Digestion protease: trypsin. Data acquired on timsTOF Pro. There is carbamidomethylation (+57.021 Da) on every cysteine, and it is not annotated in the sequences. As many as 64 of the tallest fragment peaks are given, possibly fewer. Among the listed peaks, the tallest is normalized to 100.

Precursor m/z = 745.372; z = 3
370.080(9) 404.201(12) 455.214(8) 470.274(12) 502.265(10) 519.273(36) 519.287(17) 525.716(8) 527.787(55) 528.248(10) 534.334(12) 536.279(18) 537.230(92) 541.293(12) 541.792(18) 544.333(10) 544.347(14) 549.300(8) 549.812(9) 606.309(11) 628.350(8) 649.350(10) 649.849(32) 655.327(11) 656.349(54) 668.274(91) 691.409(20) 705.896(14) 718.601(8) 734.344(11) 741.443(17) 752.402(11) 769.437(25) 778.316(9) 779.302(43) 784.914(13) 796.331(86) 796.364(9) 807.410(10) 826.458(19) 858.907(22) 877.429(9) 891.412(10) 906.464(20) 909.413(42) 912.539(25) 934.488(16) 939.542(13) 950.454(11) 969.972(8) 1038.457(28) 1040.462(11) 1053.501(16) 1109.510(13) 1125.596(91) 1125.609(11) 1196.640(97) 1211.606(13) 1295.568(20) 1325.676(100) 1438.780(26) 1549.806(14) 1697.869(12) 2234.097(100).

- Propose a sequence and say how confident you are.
  KNYLHIGIDAAELQMGDSMK
Probability: 99%

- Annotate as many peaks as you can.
  y8^2+ = 455.214, b8^2+ = 470.274, b4-NH3 = 502.265, b9-NH3^2+ = 519.273, b4 = 519.287, b9^2+ = 527.787, y5 = 537.230, b5 = 656.349, y6 = 668.274, a6 = 741.443, b6-NH3 = 752.402, b6 = 769.437, y7-H2O = 778.316, y7-NH3 = 779.302, y7 = 796.331, b7 = 826.458, y8-H2O = 891.412, y8 = 909.413, b8 = 939.542, b18-H2O^2+ = 969.972, y9 = 1038.457, y19^2+ = 1053.501, y10 = 1109.510, b10 = 1125.609, b11 = 1196.640, y12 = 1295.568, b12 = 1325.676, b13 = 1438.780, b14-NH3 = 1549.806, b15 = 1697.869, precursor = 2234.097

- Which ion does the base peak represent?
  The peak at m/z 1325.676 is b12: the first 12 residues (KNYLHIGIDAAE), charge 1+.